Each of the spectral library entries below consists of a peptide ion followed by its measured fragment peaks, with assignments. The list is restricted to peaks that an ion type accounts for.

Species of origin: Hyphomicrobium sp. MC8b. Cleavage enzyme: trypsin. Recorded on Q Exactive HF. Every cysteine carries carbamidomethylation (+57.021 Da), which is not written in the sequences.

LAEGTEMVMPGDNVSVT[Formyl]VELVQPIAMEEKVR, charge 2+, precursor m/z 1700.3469
<peaks>
Mz = 402.282; ab = 7.11; annotation = y3,
Mz = 483.219; ab = 15.41; annotation = internal-PGDNV,
Mz = 531.325; ab = 10.66; annotation = y4,
Mz = 583.275; ab = 6.75; annotation = b6-H2O,
Mz = 660.369; ab = 6.61; annotation = y5,
Mz = 714.314; ab = 11.80; annotation = b7-H2O,
Mz = 732.326; ab = 10.78; annotation = b7,
Mz = 791.407; ab = 10.64; annotation = y6,
Mz = 813.380; ab = 16.33; annotation = b8-H2O,
Mz = 831.391; ab = 15.22; annotation = b8,
Mz = 862.444; ab = 18.81; annotation = y7,
Mz = 944.424; ab = 7.60; annotation = b9-H2O,
Mz = 962.435; ab = 8.69; annotation = b9,
Mz = 1072.581; ab = 100.00; annotation = y9,
Mz = 1182.628; ab = 8.12; annotation = y10-H2O,
Mz = 1183.618; ab = 15.72; annotation = y10-NH3,
Mz = 1200.639; ab = 54.05; annotation = y10,
Mz = 1219.643; ab = 7.10; annotation = y22^2+,
Mz = 1299.709; ab = 24.76; annotation = y11,
Mz = 1412.794; ab = 27.00; annotation = y12,
Mz = 1541.838; ab = 24.94; annotation = y13,
Mz = 1640.906; ab = 21.57; annotation = y14,
Mz = 1769.954; ab = 26.54; annotation = y15,
Mz = 1869.026; ab = 11.76; annotation = y16,
Mz = 1956.055; ab = 30.69; annotation = y17,
Mz = 2055.105; ab = 6.46; annotation = y18,
Mz = 2169.141; ab = 18.54; annotation = y19,
Mz = 2421.221; ab = 8.45; annotation = y22-NH3,
Mz = 2438.243; ab = 73.93; annotation = y22,
Mz = 2569.275; ab = 16.06; annotation = y23
</peaks>
How sure: 90%